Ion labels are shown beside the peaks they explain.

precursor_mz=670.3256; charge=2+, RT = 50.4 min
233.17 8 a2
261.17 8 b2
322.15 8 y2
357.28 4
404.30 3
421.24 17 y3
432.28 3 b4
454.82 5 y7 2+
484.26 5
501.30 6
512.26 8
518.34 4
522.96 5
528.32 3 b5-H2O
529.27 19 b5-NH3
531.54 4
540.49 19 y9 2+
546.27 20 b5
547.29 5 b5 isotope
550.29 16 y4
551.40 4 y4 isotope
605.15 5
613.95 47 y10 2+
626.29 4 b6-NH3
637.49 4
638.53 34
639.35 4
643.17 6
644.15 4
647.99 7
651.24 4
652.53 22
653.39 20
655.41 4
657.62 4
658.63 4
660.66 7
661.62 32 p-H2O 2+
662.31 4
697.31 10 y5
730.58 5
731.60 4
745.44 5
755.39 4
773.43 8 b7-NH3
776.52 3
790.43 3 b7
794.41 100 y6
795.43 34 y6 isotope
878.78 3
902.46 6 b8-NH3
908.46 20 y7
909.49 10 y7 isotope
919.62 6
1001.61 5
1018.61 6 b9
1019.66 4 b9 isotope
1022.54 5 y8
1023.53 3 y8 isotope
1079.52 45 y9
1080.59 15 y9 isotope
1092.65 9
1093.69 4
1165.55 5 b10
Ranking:
1. IFGNNPFEVM(+15.99)R - near certain
Modified residues: oxidation on M10 | Calculated monoisotopic mass: 1338.6391 Da | Mass error: -1.8 ppm | Backbone bonds with an ion: 10 of 10 | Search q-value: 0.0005 | Stretches of unproven order: none

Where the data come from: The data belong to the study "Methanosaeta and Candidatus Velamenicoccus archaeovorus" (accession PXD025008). Differential ultracentrifugation (10 000 S and 100 S), protein extraction, SDS-PAGE with 10 slices per lane, in-gel trypsin digestion, C18 ZipTip cleanup, Easy-nLC II nano-HPLC with LTQ Orbitrap Velos MS/MS. Recorded for this sample: run type: fraction series; organism: Methanosaeta and Candidatus Velamenicoccus archaeovorus (enrichment culture); material: cells; medium: methanogenic medium with limonene as carbon source; fraction: gel slice 02. Proteolytic enzyme: trypsin. Instrument used: LTQ Orbitrap Velos. Fragmentation used: CID. Fragment masses are of low resolution, good to about 0.5 m/z.